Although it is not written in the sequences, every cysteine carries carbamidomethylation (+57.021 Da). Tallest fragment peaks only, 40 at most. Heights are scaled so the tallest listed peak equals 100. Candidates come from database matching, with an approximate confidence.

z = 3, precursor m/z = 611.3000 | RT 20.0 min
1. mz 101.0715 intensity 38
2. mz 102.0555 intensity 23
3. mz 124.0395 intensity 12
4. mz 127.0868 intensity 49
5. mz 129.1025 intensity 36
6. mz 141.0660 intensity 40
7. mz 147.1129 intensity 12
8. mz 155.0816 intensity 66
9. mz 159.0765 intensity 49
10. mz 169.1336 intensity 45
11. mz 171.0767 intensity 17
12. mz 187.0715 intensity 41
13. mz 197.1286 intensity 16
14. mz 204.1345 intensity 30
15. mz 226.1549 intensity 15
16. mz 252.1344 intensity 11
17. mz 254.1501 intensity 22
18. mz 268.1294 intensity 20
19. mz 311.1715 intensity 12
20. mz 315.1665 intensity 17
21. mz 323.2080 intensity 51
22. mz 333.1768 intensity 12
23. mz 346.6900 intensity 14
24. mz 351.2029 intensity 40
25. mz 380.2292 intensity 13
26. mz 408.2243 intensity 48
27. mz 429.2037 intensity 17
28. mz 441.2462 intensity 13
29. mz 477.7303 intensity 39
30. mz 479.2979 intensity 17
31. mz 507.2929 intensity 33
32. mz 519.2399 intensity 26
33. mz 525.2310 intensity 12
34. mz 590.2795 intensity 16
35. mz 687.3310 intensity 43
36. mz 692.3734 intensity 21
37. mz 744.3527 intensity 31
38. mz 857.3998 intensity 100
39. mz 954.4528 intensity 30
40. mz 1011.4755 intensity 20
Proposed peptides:
* GEPGPTGIQGPPGPAGEEGK (highly likely, 90%)
Modified residues: none | Calculated mass: 1830.8748 Da
Matched peaks:
* 101.0715 = Imm-Q
* 102.0555 = Imm-E
* 129.1025 = y1-H2O
* 147.1129 = y1
* 159.0765 = a2
* 187.0715 = b2
* 204.1345 = y2
* 252.1344 = internal PGP
* 315.1665 = y3-H2O
* 333.1768 = y3
* 519.2399 = y5
* 590.2795 = y6
* 687.3310 = y7
* 744.3527 = y8

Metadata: Digest: trypsin. These spectra were measured on Q Exactive.